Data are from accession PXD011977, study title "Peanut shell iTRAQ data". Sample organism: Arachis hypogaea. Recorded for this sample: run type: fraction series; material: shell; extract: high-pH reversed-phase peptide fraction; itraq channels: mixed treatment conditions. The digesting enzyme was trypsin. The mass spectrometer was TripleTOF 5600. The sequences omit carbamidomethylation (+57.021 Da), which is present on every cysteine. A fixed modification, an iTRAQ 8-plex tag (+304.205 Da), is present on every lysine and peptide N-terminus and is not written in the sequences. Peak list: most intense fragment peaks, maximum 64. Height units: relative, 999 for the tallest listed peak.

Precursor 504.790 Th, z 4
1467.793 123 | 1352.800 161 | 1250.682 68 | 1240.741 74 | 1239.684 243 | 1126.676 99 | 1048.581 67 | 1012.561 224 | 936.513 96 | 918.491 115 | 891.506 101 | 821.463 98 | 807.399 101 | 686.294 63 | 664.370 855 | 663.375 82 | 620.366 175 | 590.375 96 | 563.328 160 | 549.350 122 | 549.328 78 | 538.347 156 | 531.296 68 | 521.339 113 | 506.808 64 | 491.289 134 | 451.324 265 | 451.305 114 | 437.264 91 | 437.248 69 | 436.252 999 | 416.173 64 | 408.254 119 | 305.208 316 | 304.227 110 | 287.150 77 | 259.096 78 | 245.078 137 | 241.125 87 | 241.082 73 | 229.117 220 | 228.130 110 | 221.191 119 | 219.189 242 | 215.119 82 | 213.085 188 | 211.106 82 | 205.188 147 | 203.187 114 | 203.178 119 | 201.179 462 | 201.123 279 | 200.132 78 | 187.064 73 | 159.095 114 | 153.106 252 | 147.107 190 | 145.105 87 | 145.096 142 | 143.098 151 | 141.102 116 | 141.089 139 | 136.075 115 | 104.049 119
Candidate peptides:
- MLDINLFREEK 0.99
Modifications: only the fixed ones | Molecular formula: C76[13C]14H150N22[15N]2O25S | Bond coverage: 7 of 10
Ion assignments: 436.252: b1, 664.370: b3, 451.324: y1, 1239.684: y7, 1012.561: y5, 620.366: y7(2+), 1352.800: y8, 563.328: y6(2+), 1467.793: y9, 408.254: a1, 521.339: a2, 891.506: b5, 549.328: b2